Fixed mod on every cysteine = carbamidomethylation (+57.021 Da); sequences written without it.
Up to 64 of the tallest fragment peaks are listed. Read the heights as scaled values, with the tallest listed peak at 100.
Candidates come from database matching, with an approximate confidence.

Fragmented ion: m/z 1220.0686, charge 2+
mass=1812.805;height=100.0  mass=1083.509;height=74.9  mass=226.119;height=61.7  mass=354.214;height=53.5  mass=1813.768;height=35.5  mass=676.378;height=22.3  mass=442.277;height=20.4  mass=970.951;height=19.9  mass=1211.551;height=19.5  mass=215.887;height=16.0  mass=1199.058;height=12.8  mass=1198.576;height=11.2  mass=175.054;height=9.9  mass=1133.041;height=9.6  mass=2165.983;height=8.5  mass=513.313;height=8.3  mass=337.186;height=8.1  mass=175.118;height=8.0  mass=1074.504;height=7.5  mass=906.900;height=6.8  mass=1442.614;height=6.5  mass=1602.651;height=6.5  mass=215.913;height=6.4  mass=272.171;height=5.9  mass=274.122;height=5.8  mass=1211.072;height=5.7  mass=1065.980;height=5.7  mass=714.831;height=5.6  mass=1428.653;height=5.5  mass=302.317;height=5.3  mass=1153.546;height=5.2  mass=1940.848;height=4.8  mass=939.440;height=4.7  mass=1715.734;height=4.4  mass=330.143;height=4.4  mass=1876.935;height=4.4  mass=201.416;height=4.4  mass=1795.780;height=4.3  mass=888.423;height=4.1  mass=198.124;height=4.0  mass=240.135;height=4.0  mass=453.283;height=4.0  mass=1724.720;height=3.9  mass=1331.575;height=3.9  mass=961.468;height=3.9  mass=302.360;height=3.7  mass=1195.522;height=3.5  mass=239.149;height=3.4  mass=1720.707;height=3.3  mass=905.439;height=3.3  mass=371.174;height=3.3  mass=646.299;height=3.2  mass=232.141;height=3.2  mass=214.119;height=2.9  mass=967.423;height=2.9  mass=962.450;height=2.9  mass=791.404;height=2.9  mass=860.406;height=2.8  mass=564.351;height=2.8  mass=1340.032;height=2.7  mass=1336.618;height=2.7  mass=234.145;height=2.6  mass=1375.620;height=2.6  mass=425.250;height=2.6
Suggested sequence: [Carbamyl]-MVPQKPLCCETFNDYAPLGR
Estimated confidence: 85%
Modified residues: carbamylation on the N-terminus | Calculated monoisotopic mass: 2438.1181 Da | Precursor mass error: +1.9 ppm | Backbone bonds with an ion: 16 of 19 | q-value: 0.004 | Measured neutral mass: 2438.123 Da | Stretches of unproven order: C9-E10, T11-F12, P17-L18
Interpreted peaks: b_1 at 175.054, y_1 at 175.118, int. PQ-CO at 198.124, int. PQ at 226.119, y_2 at 232.141, b_2 at 274.122, int. PQK at 354.214, b_3 at 371.174, y_4-NH3 at 425.250, y_4 at 442.277, int. VPQK at 453.283, y_5 at 513.313, int. PQKPL at 564.351, y_6 at 676.378, y_7 at 791.404, y_8-NH3 at 888.423, y_8 at 905.439, y_15(2+) at 906.900, y_16-NH3(2+) at 962.450, y_16(2+) at 970.951, y_18-H2O(2+) at 1074.504, y_18(2+) at 1083.509, y_19(2+) at 1133.041, y_10 at 1153.546, parent-H2O(2+) at 1211.072, parent-NH3(2+) at 1211.551, y_12 at 1442.614, y_13 at 1602.651, y_14 at 1715.734, y_15-NH3 at 1795.780, y_15 at 1812.805, y_18 at 2165.983

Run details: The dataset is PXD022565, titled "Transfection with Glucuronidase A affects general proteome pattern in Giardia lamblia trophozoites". The sample was taken from Giardia duodenalis assemblage B. Sample conditions: strain: WBC6; material: trophozoites; genotype: wild type (untransfected); medium: modified TYI-S-33. Proteolysis was carried out with trypsin. Which instrument and fragmentation? Q Exactive HF and HCD.